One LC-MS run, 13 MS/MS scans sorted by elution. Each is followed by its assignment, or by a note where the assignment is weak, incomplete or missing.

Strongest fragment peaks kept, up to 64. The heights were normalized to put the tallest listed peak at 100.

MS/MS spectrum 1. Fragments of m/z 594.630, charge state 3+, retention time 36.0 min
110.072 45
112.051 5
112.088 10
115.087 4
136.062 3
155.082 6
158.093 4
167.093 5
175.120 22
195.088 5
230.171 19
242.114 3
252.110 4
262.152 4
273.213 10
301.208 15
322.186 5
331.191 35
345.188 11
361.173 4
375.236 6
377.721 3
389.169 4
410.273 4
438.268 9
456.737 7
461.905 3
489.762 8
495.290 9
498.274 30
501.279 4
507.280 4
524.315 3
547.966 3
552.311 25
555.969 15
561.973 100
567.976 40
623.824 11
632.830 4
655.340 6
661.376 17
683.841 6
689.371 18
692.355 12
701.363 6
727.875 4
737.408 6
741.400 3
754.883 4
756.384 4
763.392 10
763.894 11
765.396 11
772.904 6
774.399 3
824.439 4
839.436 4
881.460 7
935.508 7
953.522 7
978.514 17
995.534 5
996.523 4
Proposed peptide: [+229.1629]-AHGGHPGSPRGS[+79.9663]LSR - likely, 65%; [+229.1629]-AHGGHPGS[+79.9663]PRGSLSR - long shot, 35%
Peak annotations (top candidate): {"precursor-H3PO4+++": 561.973, "imm H": 110.072, "y(10)-H3PO4++": 498.274, "b(4)": 552.311, "y(1)": 175.120, "tag ion": 230.171, "b(5)": 689.371, "a(5)": 661.376, "b(1)": 301.208, "y(14)-H3PO4++": 692.355, "b(5)++": 345.188, "y(13)-H3PO4++": 623.824, "a(1)": 273.213, "imm R-NH3": 112.088, "b(2)": 438.268, "b(3)": 495.290, "b(8)-H2O++": 456.737, "b(12)-H3PO4++": 655.340, "int(PG)": 155.082, "y(3)": 375.236, "int(HG-CO)": 167.093, "y(10)-H3PO4": 995.534, "int(HG)": 195.088, "y(5)-H3PO4": 501.279, "int(HGG)": 252.110, "y(1)-NH3": 158.093, "int(HGGH)": 389.169, "y(2)": 262.152, "a(2)": 410.273, "int(PGS)": 242.114, "y(7)-H3PO4++": 377.721, "a(4)": 524.315}

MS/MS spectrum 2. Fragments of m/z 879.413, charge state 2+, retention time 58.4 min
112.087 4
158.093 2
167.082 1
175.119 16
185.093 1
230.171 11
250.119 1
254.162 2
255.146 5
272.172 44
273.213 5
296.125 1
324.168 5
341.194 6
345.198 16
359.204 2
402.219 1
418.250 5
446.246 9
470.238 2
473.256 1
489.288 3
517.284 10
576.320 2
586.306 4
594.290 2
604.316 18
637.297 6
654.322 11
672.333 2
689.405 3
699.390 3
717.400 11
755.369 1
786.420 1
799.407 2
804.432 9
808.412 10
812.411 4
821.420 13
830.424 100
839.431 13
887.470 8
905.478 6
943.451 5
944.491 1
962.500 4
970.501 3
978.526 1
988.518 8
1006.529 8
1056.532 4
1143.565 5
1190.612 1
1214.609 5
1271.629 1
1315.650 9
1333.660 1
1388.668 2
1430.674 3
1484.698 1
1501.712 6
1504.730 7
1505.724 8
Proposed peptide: [+229.1629]-DTASLSTTPSES[+79.9663]PR - near certain, 98%
PTMs: a TMT 6/10/11-plex tag on the N-terminus and phosphorylation on S12
Peak annotations: {"precursor-H3PO4++": 830.424, "y(2)": 272.172, "b(4)": 604.316, "b(1)": 345.198, "y(1)": 175.119, "y(6)-H3PO4": 654.322, "tag ion": 230.171, "b(5)": 717.400, "b(3)": 517.284, "y(13)-H3PO4": 1315.650, "b(6)": 804.432, "b(2)": 446.246, "b(8)": 1006.529, "b(7)-H2O": 887.470, "b(8)-H2O": 988.518, "y(3)-H3PO4": 341.194, "b(7)": 905.478, "y(9)-H3PO4": 943.451, "y(2)-NH3": 255.146, "y(11)-H3PO4": 1143.565, "y(12)-H3PO4": 1214.609, "a(2)": 418.250, "imm R-NH3": 112.087, "b(4)-H2O": 586.306, "y(10)-H3PO4": 1056.532, "a(3)": 489.288, "b(5)-H2O": 699.390, "a(5)": 689.405, "a(4)": 576.320, "b(12)-H3PO4": 1388.668, "y(4)-H3PO4": 470.238, "y(2)-H2O": 254.162, "y(1)-NH3": 158.093, "y(7)-H3PO4": 755.369, "int(PS-H2O)": 167.082, "int(PS)": 185.093, "a(8)": 978.526, "b(6)-H2O": 786.420, "b(10)": 1190.612}

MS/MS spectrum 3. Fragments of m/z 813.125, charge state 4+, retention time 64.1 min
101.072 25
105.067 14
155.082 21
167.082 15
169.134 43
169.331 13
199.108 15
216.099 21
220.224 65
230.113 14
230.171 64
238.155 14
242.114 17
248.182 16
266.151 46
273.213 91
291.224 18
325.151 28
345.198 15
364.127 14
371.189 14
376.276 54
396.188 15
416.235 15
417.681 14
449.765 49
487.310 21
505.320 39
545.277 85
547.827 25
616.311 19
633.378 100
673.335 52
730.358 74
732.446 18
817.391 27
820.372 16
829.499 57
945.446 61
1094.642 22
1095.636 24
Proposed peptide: [+229.1629]-DAEAGGSQSQT[+79.9663]PGSTASSEPVS[+79.9663]PVQEK[+229.1629] - toss-up, 45%; [+229.1629]-DAEAGGSQS[+79.9663]QTPGSTASSEPVS[+79.9663]PVQEK[+229.1629] - long shot, 15%; [+229.1629]-DAEAGGSQSQTPGSTAS[+79.9663]SEPVS[+79.9663]PVQEK[+229.1629] - long shot, 10%; [+229.1629]-DAEAGGSQSQTPGSTASS[+79.9663]EPVS[+79.9663]PVQEK[+229.1629] - long shot, 10%; something unlisted - long shot, 20%
Peak annotations (top candidate): {"y(3)": 633.378, "b(3)": 545.277, "b(6)": 730.358, "tag ion": 230.171, "b(8)": 945.446, "y(5)": 829.499, "y(1)": 376.276, "b(5)": 673.335, "y(6)-H3PO4++": 449.765, "y(2)": 505.320, "b(7)": 817.391, "y(8)-H3PO4++": 547.827, "imm Q": 101.072, "y(8)-H3PO4": 1094.642, "y(2)-H2O": 487.310, "int(SQ)": 216.099, "int(PG)": 155.082, "b(4)": 616.311, "y(4)": 732.446, "int(PGS)": 242.114, "b(2)": 416.235, "b(1)": 345.198, "int(PVS[+79.9663])": 364.127}

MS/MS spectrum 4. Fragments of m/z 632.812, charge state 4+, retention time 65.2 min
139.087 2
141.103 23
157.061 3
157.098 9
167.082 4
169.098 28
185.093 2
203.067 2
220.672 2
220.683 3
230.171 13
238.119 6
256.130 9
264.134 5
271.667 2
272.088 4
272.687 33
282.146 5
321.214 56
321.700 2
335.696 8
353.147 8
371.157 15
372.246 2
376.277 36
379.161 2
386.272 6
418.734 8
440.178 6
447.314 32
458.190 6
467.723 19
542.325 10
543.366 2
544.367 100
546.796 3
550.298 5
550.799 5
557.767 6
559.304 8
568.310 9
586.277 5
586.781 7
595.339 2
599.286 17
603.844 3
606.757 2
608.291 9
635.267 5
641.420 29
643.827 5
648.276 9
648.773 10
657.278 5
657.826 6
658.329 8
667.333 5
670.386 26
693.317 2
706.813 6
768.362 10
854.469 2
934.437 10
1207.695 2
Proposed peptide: [+229.1629]-RSS[+79.9663]QPS[+79.9663]PTTVPASDSPPAK[+229.1629] - toss-up, 45%; [+229.1629]-RS[+79.9663]SQPS[+79.9663]PTTVPASDSPPAK[+229.1629] - toss-up, 40%; something unlisted - long shot, 15%
Peak annotations (top candidate): {"y(3)": 544.367, "y(4)++": 321.214, "y(1)": 376.277, "y(3)++": 272.687, "y(2)": 447.314, "y(4)": 641.420, "int(PA)": 169.098, "b(4)-H3PO4": 670.386, "int(PA-CO)": 141.103, "b(6)-H3PO4++": 467.723, "int(PASD)": 371.157, "tag ion": 230.171, "b(6)-H3PO4": 934.437, "b(4)": 768.362, "b(3)-H3PO4": 542.325, "int(SP-CO)": 157.098, "int(PAS)": 256.130, "b(4)-H3PO4++": 335.696, "int(PASDS)": 458.190, "int(PAS-H2O)": 238.119, "b(10)-H2O++": 706.813, "b(1)": 386.272, "b(9)-H2O++": 657.278, "int(SPP-H2O)": 264.134, "int(SPP)": 282.146, "int(SP-H2O)": 167.082, "b(8)-H2O++": 606.757, "int(SD)": 203.067, "int(SP)": 185.093, "b(3)-H3PO4++": 271.667}

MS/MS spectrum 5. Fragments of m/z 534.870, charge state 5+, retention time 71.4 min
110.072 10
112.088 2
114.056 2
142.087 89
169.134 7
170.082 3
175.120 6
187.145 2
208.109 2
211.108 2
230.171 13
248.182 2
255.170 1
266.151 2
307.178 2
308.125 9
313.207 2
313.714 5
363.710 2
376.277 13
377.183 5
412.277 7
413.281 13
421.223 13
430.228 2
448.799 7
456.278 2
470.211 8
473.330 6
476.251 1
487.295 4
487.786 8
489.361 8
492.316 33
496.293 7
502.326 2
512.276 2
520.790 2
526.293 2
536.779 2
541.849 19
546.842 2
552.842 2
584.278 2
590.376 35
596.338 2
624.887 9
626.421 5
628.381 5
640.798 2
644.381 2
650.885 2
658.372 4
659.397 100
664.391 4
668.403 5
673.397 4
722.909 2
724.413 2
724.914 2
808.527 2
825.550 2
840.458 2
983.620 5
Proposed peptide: [+229.1629]-SRPSS[+79.9663]DLNNSTLQS[+79.9663]PAHLK[+229.1629] - toss-up, 55%; [+229.1629]-SRPS[+79.9663]SDLNNSTLQS[+79.9663]PAHLK[+229.1629] - long shot, 25%; something unlisted - long shot, 20%
Peak annotations (top candidate): {"y(1)": 376.277, "tag ion": 230.171, "b(6)-H3PO4++": 421.223, "imm H": 110.072, "y(2)": 489.361, "b(6)++": 470.211, "y(3)": 626.421, "y(3)++": 313.714, "imm R-NH3": 112.088, "b(2)-NH3": 456.278, "y(7)-NH3++": 536.779, "b(9)++": 640.798, "y(8)-H3PO4++": 552.842, "b(5)-H3PO4++": 363.710}

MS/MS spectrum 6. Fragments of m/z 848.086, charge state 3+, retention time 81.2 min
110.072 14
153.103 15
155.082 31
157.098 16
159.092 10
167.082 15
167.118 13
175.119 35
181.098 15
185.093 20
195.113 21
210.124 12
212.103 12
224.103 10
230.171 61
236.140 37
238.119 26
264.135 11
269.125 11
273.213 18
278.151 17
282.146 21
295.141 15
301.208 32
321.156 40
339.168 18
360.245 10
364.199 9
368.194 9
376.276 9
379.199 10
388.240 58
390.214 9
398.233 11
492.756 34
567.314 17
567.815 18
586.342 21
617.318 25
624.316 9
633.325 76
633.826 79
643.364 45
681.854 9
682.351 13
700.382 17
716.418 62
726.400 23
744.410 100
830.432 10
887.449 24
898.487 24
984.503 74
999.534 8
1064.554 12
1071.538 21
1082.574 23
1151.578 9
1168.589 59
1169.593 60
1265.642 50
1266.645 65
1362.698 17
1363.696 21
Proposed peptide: [+229.1629]-ASPTGTPGTT[+79.9663]PPPSPGGGVGGAAWR - near certain, 98%
PTMs: a TMT 6/10/11-plex tag on the N-terminus and phosphorylation on T10
Peak annotations: {"b(6)": 744.410, "y(14)++ iso1": 633.826, "y(14)++": 633.325, "y(11)": 984.503, "y(14) iso1": 1266.645, "a(6)": 716.418, "tag ion": 230.171, "y(13) iso1": 1169.593, "y(13)": 1168.589, "b(2)": 388.240, "y(14)": 1265.642, "b(5)": 643.364, "y(1)": 175.119, "y(11)++": 492.756, "b(1)": 301.208, "int(PG)": 155.082, "y(6)": 617.318, "y(10)": 887.449, "b(8)": 898.487, "b(10)-H3PO4": 1082.574, "b(6)-H2O": 726.400, "y(15) iso1": 1363.696, "int(PPS)": 282.146, "b(4)": 586.342, "y(12)": 1071.538, "int(PP)": 195.113, "int(SP)": 185.093, "int(PSPG)": 339.168, "a(1)": 273.213, "y(15)": 1362.698, "int(GV)": 157.098, "int(SP-H2O)": 167.082, "y(15)++ iso1": 682.351, "int(PP-CO)": 167.118, "int(PGG)": 212.103, "int(PGGG)": 269.125, "int(PPS-H2O)": 264.135, "a(2)": 360.245, "y(9)": 830.432, "imm W": 159.092, "int(PPPS)": 379.199, "y(15)++": 681.854, "int(PGGGV)": 368.194, "y(14)-H2O++": 624.316, "b(9)": 999.534}

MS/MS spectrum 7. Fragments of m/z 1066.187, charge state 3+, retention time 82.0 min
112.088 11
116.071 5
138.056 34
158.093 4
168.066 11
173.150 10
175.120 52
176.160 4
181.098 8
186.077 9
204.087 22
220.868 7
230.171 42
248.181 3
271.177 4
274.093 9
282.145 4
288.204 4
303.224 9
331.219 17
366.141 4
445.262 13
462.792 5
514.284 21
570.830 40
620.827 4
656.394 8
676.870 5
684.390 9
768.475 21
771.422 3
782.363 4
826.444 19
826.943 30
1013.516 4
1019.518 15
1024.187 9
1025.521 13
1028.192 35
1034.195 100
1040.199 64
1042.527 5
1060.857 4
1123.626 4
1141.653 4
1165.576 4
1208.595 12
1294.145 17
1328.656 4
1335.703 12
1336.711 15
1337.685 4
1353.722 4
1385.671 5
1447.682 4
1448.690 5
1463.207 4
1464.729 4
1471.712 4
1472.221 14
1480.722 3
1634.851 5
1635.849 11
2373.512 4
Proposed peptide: [+229.1629]-TNS[+79.9663]GISSASGGSTEPTTPDSERPAQALLR - very likely, 90%
PTMs: a TMT 6/10/11-plex tag on the N-terminus and phosphorylation on S3
Peak annotations: {"y(1)": 175.120, "tag ion": 230.171, "y(10)++": 570.830, "y(15)++ iso1": 826.943, "y(7)": 768.475, "b(3)-H3PO4": 514.284, "y(15)++": 826.444, "b(1)": 331.219, "y(12)-NH3 iso1": 1336.711, "b(2)": 445.262, "y(12)-NH3": 1335.703, "imm R-NH3": 112.088, "b(5)-H3PO4": 684.390, "a(1)": 303.224, "y(8)++": 462.792, "y(15)-NH3": 1634.851, "b(14)-H3PO4 iso1": 1448.690, "y(12)++": 676.870, "y(19)++": 1013.516, "y(2)-NH3": 271.177, "y(2)": 288.204, "b(14)-H3PO4": 1447.682, "b(5)": 782.363, "y(10)-NH3": 1123.626, "y(1)-NH3": 158.093, "b(6)-H3PO4": 771.422}

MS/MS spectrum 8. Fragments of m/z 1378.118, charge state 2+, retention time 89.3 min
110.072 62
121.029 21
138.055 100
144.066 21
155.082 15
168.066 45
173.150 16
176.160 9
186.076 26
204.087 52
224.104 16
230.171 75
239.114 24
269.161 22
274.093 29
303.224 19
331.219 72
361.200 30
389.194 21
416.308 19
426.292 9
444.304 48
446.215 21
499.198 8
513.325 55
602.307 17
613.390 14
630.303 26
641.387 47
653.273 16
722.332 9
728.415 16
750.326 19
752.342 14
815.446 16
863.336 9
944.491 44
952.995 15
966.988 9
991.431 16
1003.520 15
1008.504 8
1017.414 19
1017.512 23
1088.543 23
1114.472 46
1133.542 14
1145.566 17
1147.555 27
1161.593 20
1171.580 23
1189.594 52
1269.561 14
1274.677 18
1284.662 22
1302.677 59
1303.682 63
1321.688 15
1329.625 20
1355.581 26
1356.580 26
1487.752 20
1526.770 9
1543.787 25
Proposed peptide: [+229.1629]-TLS[+79.9663]QSSESGTLPSGPPGHTMEVSC[+57.0215] - very likely, 90%
PTMs: a TMT 6/10/11-plex tag on the N-terminus, phosphorylation on S3 and carbamidomethylation on C24
Peak annotations: {"tag ion": 230.171, "b(1)": 331.219, "b(11)-H3PO4 iso1": 1303.682, "imm H": 110.072, "b(11)-H3PO4": 1302.677, "b(3)-H3PO4": 513.325, "b(10)-H3PO4": 1189.594, "b(2)": 444.304, "b(4)-H3PO4": 641.387, "y(10)": 1114.472, "b(7)-H3PO4": 944.491, "y(13) iso1": 1356.580, "y(13)": 1355.581, "b(14)-H3PO4": 1543.787, "b(9)-H3PO4": 1088.543, "int(PPGH)": 389.194, "a(1)": 303.224, "a(2)": 416.308, "y(9)": 1017.414, "b(5)-H3PO4": 728.415, "b(6)-H3PO4": 815.446, "int(PGHTME)": 653.273, "b(10)-H2O": 1269.561, "b(2)-H2O": 426.292, "b(4)-NH3": 722.332, "y(7)": 863.336, "int(HTME)": 499.198}

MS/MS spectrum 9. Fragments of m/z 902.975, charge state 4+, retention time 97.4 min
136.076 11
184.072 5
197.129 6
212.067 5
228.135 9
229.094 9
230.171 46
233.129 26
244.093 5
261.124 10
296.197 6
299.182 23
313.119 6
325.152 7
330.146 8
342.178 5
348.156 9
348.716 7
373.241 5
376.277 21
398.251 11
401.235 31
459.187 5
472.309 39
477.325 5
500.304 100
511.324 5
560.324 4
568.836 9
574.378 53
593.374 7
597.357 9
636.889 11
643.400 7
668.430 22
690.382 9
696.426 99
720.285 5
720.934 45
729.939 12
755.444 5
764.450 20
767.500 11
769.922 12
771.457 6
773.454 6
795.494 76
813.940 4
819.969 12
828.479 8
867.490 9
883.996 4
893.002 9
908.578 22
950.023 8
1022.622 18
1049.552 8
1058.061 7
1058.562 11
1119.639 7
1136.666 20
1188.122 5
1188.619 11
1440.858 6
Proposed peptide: [+229.1629]-GNVPVVLNNPYSENEQSPASGK[+229.1629]QS[+79.9663]PTK[+229.1629] - near certain, 99%
PTMs: a TMT 6/10/11-plex tag on the N-terminus, a TMT 6/10/11-plex tag on K22, phosphorylation on S24 and a TMT 6/10/11-plex tag on K27
Peak annotations: {"b(3)": 500.304, "b(5)": 696.426, "b(6)": 795.494, "y(3)": 574.378, "tag ion": 230.171, "y(10)-H3PO4++": 720.934, "a(3)": 472.309, "b(2)": 401.235, "int(PY-CO)": 233.129, "a(5)": 668.430, "b(7)": 908.578, "y(1)": 376.277, "b(9)": 1136.666, "y(11)-H3PO4++": 764.450, "b(8)": 1022.622, "y(10)++": 769.922, "y(16)-H3PO4++ iso1": 1058.562, "imm Y": 136.076, "y(18)-H3PO4++ iso1": 1188.619, "a(6)": 767.500, "y(8)-H3PO4++": 636.889, "int(PY)": 261.124, "y(13)-H3PO4++": 893.002, "b(4)": 597.357, "int(NN)": 229.094, "int(LN)": 228.135, "int(PYS)": 348.156, "y(12)-H3PO4++": 828.479, "y(14)-H3PO4++": 950.023, "int(PYS-H2O)": 330.146, "y(7)-H3PO4++": 593.374, "y(16)-H3PO4++": 1058.061, "b(9)-NH3": 1119.639, "y(4)-H3PO4": 643.400, "int(VPV)": 296.197, "int(VP)": 197.129, "y(10)-H3PO4": 1440.858, "y(5)-H3PO4": 771.457, "y(18)-H3PO4++": 1188.122, "int(EN)": 244.093, "a(2)": 373.241, "int(PYSENE)": 720.285, "int(NEQS)": 459.187, "int(LNN)": 342.178, "y(2)": 477.325}

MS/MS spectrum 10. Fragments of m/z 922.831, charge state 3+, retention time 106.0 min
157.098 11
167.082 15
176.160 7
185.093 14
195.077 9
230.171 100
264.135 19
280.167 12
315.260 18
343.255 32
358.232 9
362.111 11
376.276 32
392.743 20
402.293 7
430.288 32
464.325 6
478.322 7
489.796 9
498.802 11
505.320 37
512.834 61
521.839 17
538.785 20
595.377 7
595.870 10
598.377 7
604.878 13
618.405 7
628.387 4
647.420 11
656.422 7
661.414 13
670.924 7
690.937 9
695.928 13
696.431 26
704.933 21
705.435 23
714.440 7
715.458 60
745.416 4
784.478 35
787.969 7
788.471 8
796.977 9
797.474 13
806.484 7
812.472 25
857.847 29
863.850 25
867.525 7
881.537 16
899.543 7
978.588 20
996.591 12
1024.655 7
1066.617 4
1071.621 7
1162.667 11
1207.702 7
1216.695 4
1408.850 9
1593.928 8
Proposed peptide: [+229.1629]-LSPAK[+229.1629]S[+79.9663]PSLSPSPPS[+79.9663]PIEK[+229.1629] - likely, 80%; [+229.1629]-LSPAK[+229.1629]SPS[+79.9663]LSPSPPS[+79.9663]PIEK[+229.1629] - long shot, 15%
Peak annotations (top candidate): {"tag ion": 230.171, "b(6)-H3PO4++": 512.834, "y(4)": 715.458, "y(2)": 505.320, "y(5)-H3PO4": 784.478, "b(1)": 343.255, "b(2)": 430.288, "y(1)": 376.276, "b(10)-H3PO4++ iso1": 705.435, "b(10)-H3PO4++": 704.933, "y(5)-H3PO4++": 392.743, "y(7)++": 538.785, "y(7)-H3PO4": 978.588, "a(1)": 315.260, "y(6)-H3PO4": 881.537, "int(SP-H2O)": 167.082, "int(SP)": 185.093, "b(12)-H3PO4++ iso1": 797.474, "b(8)-H3PO4++": 604.878, "b(9)-H3PO4++": 661.414, "int(PPS[+79.9663])": 362.111, "y(9)-H3PO4": 1162.667, "int(SP-CO)": 157.098, "y(4)++": 358.232, "b(12)-H3PO4++": 796.977, "y(7)-H3PO4++": 489.796, "b(10)-H3PO4": 1408.850, "b(6)-H3PO4": 1024.655, "b(4)": 598.377, "b(5)++": 478.322, "a(2)": 402.293, "y(3)": 618.405, "b(10)-NH3++": 745.416}

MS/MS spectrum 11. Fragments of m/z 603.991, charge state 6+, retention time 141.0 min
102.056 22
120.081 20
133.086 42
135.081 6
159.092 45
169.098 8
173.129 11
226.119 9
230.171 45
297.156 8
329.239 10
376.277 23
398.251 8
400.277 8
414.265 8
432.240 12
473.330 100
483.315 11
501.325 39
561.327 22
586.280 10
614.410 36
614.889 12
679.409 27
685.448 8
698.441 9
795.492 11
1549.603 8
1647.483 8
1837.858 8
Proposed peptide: [+229.1629]-VATLAEGK[+229.1629]EWSLESSPAQNWT[+79.9663]PPQPK[+229.1629] - toss-up, 40%; [+229.1629]-VATLAEGK[+229.1629]EWSLESS[+79.9663]PAQNWTPPQPK[+229.1629] - long shot, 30%; [+229.1629]-VATLAEGK[+229.1629]EWS[+79.9663]LESSPAQNWTPPQPK[+229.1629] - long shot, 10%; [+229.1629]-VATLAEGK[+229.1629]EWSLES[+79.9663]SPAQNWTPPQPK[+229.1629] - long shot, 5%
Peak annotations (top candidate): {"y(2)": 473.330, "imm W": 159.092, "tag ion": 230.171, "b(3)": 501.325, "b(4)": 614.410, "b(9)++": 679.409, "y(1)": 376.277, "imm E": 102.056, "b(8)++": 614.889, "y(5)": 795.492, "b(3)-H2O": 483.315, "b(1)": 329.239, "int(PQ)": 226.119, "y(4)": 698.441, "int(PAQ)": 297.156, "b(2)": 400.277, "b(5)": 685.448, "y(5)++": 398.251, "int(PA)": 169.098}

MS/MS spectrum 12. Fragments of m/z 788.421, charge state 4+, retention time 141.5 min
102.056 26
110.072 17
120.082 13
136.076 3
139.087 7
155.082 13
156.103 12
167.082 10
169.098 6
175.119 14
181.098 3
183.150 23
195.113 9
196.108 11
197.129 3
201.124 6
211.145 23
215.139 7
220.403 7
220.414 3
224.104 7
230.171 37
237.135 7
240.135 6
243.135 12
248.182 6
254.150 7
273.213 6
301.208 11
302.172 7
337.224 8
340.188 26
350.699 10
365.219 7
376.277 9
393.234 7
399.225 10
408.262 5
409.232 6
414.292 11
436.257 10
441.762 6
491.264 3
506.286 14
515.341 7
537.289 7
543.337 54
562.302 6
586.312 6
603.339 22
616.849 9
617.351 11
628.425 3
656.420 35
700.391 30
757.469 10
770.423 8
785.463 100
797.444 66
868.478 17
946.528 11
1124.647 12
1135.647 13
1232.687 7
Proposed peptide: [+229.1629]-ALELEPLELEGSLAGS[+79.9663]PPGLAPPPPPHR - likely, 80%; [+229.1629]-ALELEPLELEGS[+79.9663]LAGSPPGLAPPPPPHR - long shot, 15%
Peak annotations (top candidate): {"b(5)": 785.463, "y(7)": 797.444, "b(3)": 543.337, "tag ion": 230.171, "b(4)": 656.420, "y(6)": 700.391, "imm E": 102.056, "int(LEP)": 340.188, "int(PL-CO)": 183.150, "int(PL)": 211.145, "y(5)": 603.339, "imm H": 110.072, "y(8)": 868.478, "y(4)": 506.286, "y(1)": 175.119, "int(PG)": 155.082, "y(11)": 1135.647, "b(8)": 1124.647, "int(LE)": 243.135, "b(1)": 301.208, "b(2)": 414.292, "y(12)++ iso1": 617.351, "int(PPGLA)": 436.257, "y(7)++": 399.225, "a(5)": 757.469, "y(6)++": 350.699, "int(PP)": 195.113, "y(12)++": 616.849, "a(3)": 515.341, "y(12)": 1232.687, "int(PPGL)": 365.219, "int(LE-CO)": 215.139, "y(5)++": 302.172, "int(AP)": 169.098, "y(5)-NH3": 586.312, "y(3)": 409.232, "int(SL)": 201.124, "a(1)": 273.213, "a(4)": 628.425}

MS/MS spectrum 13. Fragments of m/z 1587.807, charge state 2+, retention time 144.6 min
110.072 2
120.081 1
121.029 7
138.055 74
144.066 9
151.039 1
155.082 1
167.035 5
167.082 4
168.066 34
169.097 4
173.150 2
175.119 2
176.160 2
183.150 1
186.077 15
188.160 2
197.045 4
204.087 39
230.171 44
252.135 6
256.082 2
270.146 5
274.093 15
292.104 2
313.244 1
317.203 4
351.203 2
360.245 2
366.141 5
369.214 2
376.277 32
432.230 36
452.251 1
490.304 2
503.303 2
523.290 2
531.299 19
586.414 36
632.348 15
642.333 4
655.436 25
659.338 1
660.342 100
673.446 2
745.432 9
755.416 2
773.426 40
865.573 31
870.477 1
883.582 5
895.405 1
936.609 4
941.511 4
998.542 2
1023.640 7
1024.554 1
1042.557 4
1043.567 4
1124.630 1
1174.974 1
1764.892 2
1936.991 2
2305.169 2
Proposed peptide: [+229.1629]-SDVEIPATVTAFSFEDDSAPLS[+79.9663]PLK[+229.1629] - likely, 75%; [+229.1629]-SDVEIPATVTAFSFEDDS[+79.9663]APLSPLK[+229.1629] - long shot, 20%
Peak annotations (top candidate): {"b(4)": 660.342, "tag ion": 230.171, "b(5)": 773.426, "b(2)": 432.230, "y(3)": 586.414, "y(1)": 376.277, "y(6)-H3PO4": 865.573, "y(4)-H3PO4": 655.436, "b(3)": 531.299, "a(4)": 632.348, "a(5)": 745.432, "y(8)-H3PO4": 1023.640, "int(PAT-H2O)": 252.135, "int(PAT)": 270.146, "b(4)-H2O": 642.333, "b(1)": 317.203, "b(8) iso1": 1043.567, "y(7)-H3PO4": 936.609, "b(7)": 941.511, "int(PA)": 169.097, "b(8)": 1042.557, "b(5)-H2O": 755.416, "a(3)": 503.303, "int(PATV)": 369.214, "imm F": 120.081, "b(6)": 870.477, "b(8)-H2O": 1024.554}

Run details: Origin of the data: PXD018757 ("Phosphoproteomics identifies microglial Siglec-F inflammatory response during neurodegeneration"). Taxonomy: Mus musculus. Sample conditions: method: TMT labelled, phosphopeptide enrichment, LC-MS/MS. Proteins were cut into peptides with trypsin. Fragmented using HCD.